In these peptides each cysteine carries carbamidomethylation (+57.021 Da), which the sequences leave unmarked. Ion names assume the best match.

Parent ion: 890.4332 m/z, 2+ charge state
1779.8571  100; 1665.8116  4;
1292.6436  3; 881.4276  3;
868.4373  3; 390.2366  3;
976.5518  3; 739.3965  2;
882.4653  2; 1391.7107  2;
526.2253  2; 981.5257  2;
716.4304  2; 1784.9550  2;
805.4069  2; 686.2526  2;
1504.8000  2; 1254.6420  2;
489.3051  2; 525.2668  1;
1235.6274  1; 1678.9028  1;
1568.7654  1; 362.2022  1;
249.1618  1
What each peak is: 362.2022 -> y3 | 525.2668 -> y4 | 739.3965 -> y5 | 868.4373 -> y6 | 981.5257 -> y7 | 1254.6420 -> y9 | 1568.7654 -> y13 | 1665.8116 -> y14 | 526.2253 -> b6 | 686.2526 -> b7 | 881.4276 -> parent-18^2 | 1779.8571 -> parent
Match: NPADGACLLEK[hydroxyisobutyryl]YSQK
Reliability: strong
Modifications: hydroxyisobutyrylation on K11; Formula: C76H122N20O27S; Theoretical neutral mass: 1778.8509 Da; Error: +0.5 ppm; Share of listed intensity explained: 83%; Bonds covered: 9 of 14; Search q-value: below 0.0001; Measured neutral mass: 1778.852 Da

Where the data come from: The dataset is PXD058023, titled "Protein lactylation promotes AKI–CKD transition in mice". Organism: Mus musculus. Proteins were cut into peptides with trypsin. Measurements were performed with timsTOF Pro as the instrument. Fragments with a clear isotope pattern were recalculated as singly charged ions.